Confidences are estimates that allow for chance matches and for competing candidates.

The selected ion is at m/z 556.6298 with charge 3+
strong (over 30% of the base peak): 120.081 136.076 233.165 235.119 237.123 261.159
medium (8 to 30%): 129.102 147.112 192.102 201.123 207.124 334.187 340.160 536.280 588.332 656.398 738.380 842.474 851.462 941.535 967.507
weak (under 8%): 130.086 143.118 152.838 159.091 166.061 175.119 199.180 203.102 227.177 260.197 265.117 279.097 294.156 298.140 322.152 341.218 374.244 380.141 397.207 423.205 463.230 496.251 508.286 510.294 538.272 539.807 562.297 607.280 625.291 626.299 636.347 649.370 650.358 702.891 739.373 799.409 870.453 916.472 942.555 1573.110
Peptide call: TYDIPHVWPEAVLK
Confidence: almost certain, 99%
Molecular formula: C80H118N18O21 | Calculated monoisotopic mass: 1666.8719 Da | Share of listed intensity explained: 42% | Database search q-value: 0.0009 | Precursor neutral mass: 1666.868 Da
Matched peaks: y1-H2O = 129.102 | y1-NH3 = 130.086 | immonium Y = 136.076 | y1 = 147.112 | immonium W = 159.091 | a2 = 237.123 | y2 = 260.197 | b2 = 265.117 | internal-PEA = 298.140 | internal-PHV = 334.187 | b3 = 380.141 | internal-PEAV = 397.207 | internal-DIPH = 463.230 | internal-PEAVL = 510.294 | y9 2+ = 539.807 | y10 2+ = 588.332 | y6 = 656.398 | y7 = 842.474 | y8 = 941.535

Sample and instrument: Digestion enzyme: trypsin. Acquired on Q Exactive Plus with HCD.